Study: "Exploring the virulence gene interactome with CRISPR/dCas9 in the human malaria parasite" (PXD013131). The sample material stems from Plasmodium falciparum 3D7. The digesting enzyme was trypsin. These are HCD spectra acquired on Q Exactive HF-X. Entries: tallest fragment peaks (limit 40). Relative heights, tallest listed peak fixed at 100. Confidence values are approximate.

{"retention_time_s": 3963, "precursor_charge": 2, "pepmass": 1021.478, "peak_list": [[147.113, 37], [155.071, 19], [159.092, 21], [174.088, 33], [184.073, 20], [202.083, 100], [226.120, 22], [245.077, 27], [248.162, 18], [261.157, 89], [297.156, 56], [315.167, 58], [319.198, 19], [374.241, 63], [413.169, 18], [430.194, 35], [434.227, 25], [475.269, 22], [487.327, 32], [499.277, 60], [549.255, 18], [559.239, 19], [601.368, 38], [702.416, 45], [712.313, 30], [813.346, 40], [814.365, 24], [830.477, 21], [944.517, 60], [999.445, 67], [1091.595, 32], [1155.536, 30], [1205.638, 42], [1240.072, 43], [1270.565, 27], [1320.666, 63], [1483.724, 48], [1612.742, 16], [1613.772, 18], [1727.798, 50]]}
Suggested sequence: NSIDEYDNFNQTNLLNK (0.99)
Molecular formula: C87H132N24O33; Matched intensity: 66%; Protein's organism: Plasmodium falciparum; Precursor neutral mass: 2040.941 Da; Stretches of unproven order: N1-S2
Peak labels: 202.08 (b2); 261.16 (y2); 374.24 (y3); 1320.67 (y11); 944.52 (y8); 315.17 (b3); 297.16 (b3-H2O); 1727.80 (y14); 1483.72 (y12); 702.42 (y6); 1205.64 (y10); 601.37 (y5); 147.11 (y1); 430.19 (b4); 174.09 (a2); 1091.60 (y9); 487.33 (y4); 245.08 (int(DE)); 830.48 (y7); 184.07 (b2-H2O); 559.24 (b5); 413.17 (b4-NH3)